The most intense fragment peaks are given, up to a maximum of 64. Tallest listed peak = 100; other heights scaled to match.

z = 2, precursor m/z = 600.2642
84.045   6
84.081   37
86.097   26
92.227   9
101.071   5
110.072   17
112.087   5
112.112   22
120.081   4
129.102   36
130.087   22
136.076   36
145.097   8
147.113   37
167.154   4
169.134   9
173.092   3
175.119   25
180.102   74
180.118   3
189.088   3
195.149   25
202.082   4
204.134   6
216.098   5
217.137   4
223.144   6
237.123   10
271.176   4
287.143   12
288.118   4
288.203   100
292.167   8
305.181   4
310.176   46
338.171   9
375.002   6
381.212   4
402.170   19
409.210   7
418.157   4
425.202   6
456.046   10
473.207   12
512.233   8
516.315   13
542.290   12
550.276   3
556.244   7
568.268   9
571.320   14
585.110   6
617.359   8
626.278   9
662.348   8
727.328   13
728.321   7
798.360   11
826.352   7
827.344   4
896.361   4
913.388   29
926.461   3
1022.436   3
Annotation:
147.11  y1
310.18  y2
425.20  y3
512.23  y4
626.28  y5
727.33  y6
798.36  y7
913.39  y8
287.14  b2
402.17  b3
473.21  b4
129.10  y1-H2O
130.09  y1-NH3
292.17  y2-H2O
896.36  y8-NH3
223.14  b2-CH4SO
338.17  b3-CH4SO
409.21  b4-CH4SO
556.24  b5-H2O
826.35  b8-CH4SO
112.11  a1
568.27  parent-CH4SO^2+
288.12  DAT internal
418.16  TNSD internal
84.08  immonium K-NH3
86.10  immonium L/I
136.08  immonium Y
Candidate: [Delta:H(2)C(2)]-LM[Oxidation]DATNSDYK, 0.90
Modified residues: an acetaldehyde adduct on the N-terminus and oxidation on M2 | Bonds covered: 8 of 9 | Order taken from the database: L1-M2

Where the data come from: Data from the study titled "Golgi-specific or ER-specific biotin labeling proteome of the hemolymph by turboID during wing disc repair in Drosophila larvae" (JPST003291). The sample analysed here came from Drosophila melanogaster. Sample details: material: larval hemolymph; genotype: fat body Mgat2-V5-TurboID (Golgi-targeted); treatment: wing disc ablation. Enzyme: trypsin. Spectra were acquired by HCD fragmentation; the instrument was Q Exactive.